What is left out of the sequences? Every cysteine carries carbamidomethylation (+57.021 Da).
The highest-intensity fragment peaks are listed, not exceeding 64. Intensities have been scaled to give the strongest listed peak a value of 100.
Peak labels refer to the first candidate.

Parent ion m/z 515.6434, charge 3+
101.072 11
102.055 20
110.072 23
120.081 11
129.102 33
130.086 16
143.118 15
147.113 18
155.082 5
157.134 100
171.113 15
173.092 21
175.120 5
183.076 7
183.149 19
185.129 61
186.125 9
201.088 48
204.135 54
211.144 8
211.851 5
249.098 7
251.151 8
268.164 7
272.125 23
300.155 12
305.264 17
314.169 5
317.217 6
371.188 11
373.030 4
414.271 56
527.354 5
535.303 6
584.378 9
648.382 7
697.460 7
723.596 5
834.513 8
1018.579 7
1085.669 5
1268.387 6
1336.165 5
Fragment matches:
m/z 147.113: y1
m/z 204.135: y2
m/z 317.217: y3
m/z 414.271: y4
m/z 527.354: y5
m/z 584.378: y6
m/z 697.460: y7
m/z 834.513: y8
m/z 185.129: b2
m/z 314.169: b3
m/z 1018.579: b10
m/z 129.102: y1-H2O
m/z 130.086: y1-NH3
m/z 186.125: y2-H2O
m/z 157.134: a2
m/z 143.118: internal AV-CO
m/z 171.113: internal AV
m/z 173.092: internal AE-CO
m/z 183.076: internal AE-H2O
m/z 183.149: internal IP-CO
m/z 201.088: internal AE
m/z 211.144: internal IP
m/z 251.151: internal HL
m/z 268.164: internal GIP
m/z 272.125: internal AEA
m/z 300.155: internal EAV
m/z 101.072: immonium Q
m/z 102.055: immonium E
m/z 110.072: immonium H
First choice: LAEAVVQHLGIPLGK
Match confidence: firm, 99%
Runners-up: none
PTMs: none
Precursor mass error: -0.2 ppm
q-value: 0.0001
Protein match: Ribose-phosphate pyrophosphokinase (prsA, Q0KEP8)
Position in protein: 17-31
Taxon: Cupriavidus necator
Precursor neutral mass: 1543.908 Da
Residues whose order the peaks leave open: L1-A2, A4-Q7

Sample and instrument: The sample comes from Cupriavidus necator H16. Biotinylated promoter DNA on streptavidin magnetic beads pulled down proteins from French-press lysates. Eluates were separated by SDS-PAGE, then in-gel reduced, alkylated and trypsin-digested, and desalted on C18 StageTips. Analysis used a 50 cm C18 nanoLC column on a Q Exactive HF, DDA top10 HCD. Sample conditions: strain: Re2058/pCB113 (derived from H16); material: promoter pull-down eluate from crude protein extract; medium: mineral salts medium with canola oil and urea; treatment: promoter DNA pull-down. Proteins were subjected to digestion with trypsin. Instrument: Q Exactive HF. The peak lists were processed by MaxQuant, which moves fragments of known charge to their 1+ m/z.